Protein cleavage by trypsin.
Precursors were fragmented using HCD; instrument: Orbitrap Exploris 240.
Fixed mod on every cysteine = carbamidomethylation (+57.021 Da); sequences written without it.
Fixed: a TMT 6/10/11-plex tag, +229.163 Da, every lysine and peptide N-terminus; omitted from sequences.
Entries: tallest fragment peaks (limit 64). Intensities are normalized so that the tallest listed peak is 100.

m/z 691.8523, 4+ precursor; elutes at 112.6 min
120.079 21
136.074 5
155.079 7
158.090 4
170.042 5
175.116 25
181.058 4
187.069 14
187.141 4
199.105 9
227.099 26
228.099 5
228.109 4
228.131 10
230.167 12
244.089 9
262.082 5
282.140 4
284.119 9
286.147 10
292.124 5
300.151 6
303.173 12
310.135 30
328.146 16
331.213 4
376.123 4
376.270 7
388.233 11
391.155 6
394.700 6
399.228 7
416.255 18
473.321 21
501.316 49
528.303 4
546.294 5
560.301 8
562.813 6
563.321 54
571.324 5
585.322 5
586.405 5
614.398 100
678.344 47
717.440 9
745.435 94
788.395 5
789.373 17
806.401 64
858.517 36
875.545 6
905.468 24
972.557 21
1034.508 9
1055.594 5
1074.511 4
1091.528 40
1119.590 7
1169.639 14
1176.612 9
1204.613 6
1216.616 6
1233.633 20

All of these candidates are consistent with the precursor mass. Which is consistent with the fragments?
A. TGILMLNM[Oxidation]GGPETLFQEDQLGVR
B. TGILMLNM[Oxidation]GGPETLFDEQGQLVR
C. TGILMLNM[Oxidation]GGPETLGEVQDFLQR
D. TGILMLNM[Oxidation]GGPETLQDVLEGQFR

Answer: C
Ion matches (b and y): 13 for A, 13 for B, 20 for C and 13 for D.

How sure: very high
Annotated peaks: {"y1": 175.116, "y2": 303.173, "y3": 416.255, "y4": 563.321, "y5": 678.344, "y6": 806.401, "y7": 905.468, "y8": 1034.508, "y9": 1091.528, "y10": 1204.613, "b1": 331.213, "b2": 388.233, "b3": 501.316, "b4": 614.398, "b5": 745.435, "b6": 858.517, "b7": 972.557, "b8": 1119.590, "b9": 1176.612, "b10": 1233.633, "y1-NH3": 158.090, "y2-NH3": 286.147, "y3-NH3": 399.228, "y4-NH3": 546.294, "y6-H2O": 788.395, "y6-NH3": 789.373, "y6-H2O²⁺": 394.700, "y9-NH3": 1074.511, "b8-CH4SO": 1055.594, "b10-CH4SO": 1169.639, "b10-NH3": 1216.616, "a3": 473.321, "a4": 586.405, "a5": 717.440, "int(GP)": 155.079, "int(GE)": 187.069, "int(PE-CO)": 199.105, "int(PE)": 227.099, "int(LN)": 228.131, "int(QD)": 244.089, "int(NM[Oxidation])": 262.082, "int(LGE-H2O)": 282.140, "int(GPE)": 284.119, "int(LGE)": 300.151, "int(PET-H2O)": 310.135, "int(PET)": 328.146, "int(NM[Oxidation]GG)": 376.123, "int(QDF)": 391.155, "immonium F": 120.079, "cleaved tag": 230.167}